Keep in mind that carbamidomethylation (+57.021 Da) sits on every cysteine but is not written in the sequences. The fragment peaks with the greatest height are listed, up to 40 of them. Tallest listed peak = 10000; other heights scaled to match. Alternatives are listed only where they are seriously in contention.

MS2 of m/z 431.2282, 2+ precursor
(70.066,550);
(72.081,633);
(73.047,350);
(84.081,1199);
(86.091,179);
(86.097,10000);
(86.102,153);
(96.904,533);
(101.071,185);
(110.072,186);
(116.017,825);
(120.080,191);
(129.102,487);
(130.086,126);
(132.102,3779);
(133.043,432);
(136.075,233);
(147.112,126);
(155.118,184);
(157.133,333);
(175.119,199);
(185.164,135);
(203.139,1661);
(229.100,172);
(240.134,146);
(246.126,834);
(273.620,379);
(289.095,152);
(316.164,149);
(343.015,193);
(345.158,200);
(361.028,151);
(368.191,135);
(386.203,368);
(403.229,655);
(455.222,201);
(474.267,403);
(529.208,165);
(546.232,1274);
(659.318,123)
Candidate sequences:
  KEQCLAL (prob. 0.85)
PTMs: only the fixed ones
Monoisotopic mass: 860.4426 Da
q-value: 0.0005
Specificity: one end was not made by the enzyme
Assignments: 84.081 imm. K-NH3, 86.097 imm. L/I, 101.071 imm. Q, 132.102 y1, 133.043 imm. C(cam), 203.139 y2, 240.134 b2-H2O, 273.620 b4++, 289.095 internal QC, 345.158 internal CLA, 368.191 b3-H2O, 386.203 b3, 529.208 b4-NH3, 546.232 b4, 659.318 b5

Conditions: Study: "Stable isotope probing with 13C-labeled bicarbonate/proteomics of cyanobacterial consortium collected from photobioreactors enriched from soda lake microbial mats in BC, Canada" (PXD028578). Organism: Phormidium sp. OSCR. Experimental condition: material: cell pellet; treatment: 13C-bicarbonate (2% 13C); setting: stirred photobioreactor, 16:8 h light:dark. Proteins were proteolysed with trypsin. Instrument: Q Exactive; fragmentation: HCD.